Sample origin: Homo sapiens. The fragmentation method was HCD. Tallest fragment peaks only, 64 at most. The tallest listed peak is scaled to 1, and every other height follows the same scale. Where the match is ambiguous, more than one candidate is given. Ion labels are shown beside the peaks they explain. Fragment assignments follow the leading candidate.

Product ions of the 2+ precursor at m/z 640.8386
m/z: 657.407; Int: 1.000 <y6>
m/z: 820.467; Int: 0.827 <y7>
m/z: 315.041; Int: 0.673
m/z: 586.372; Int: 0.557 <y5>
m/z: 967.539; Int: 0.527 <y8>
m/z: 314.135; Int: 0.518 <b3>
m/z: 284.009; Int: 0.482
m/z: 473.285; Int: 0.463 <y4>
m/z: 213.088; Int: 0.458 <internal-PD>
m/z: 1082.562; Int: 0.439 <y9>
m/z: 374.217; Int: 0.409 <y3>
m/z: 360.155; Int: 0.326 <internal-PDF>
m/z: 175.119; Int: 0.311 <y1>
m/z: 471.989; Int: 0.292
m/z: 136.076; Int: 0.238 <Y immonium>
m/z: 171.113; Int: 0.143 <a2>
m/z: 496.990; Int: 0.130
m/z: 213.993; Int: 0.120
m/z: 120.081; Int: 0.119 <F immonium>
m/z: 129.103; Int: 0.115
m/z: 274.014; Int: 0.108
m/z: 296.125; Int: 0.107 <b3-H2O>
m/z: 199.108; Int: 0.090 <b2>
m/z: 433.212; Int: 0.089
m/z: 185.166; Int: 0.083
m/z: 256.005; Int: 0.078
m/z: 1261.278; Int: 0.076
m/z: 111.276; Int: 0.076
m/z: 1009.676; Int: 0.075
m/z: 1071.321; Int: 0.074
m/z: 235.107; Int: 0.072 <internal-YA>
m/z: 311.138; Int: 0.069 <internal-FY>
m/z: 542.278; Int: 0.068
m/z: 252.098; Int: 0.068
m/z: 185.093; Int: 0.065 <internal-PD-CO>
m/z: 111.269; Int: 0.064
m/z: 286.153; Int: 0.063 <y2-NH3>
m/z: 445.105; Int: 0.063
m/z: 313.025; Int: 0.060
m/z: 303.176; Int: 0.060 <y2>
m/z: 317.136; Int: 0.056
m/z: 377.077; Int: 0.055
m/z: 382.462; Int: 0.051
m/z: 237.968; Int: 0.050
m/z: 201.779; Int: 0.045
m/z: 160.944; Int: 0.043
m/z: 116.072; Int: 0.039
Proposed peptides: {"TPDFYALVAQR": 0.99}
Modified residues: none
Chemical formula: C59H89N15O17
Monoisotopic mass: 1279.6561 Da
Intensity explained: 69%
Observed mass: 1279.663 Da
Order not shown by the fragments: T1-P2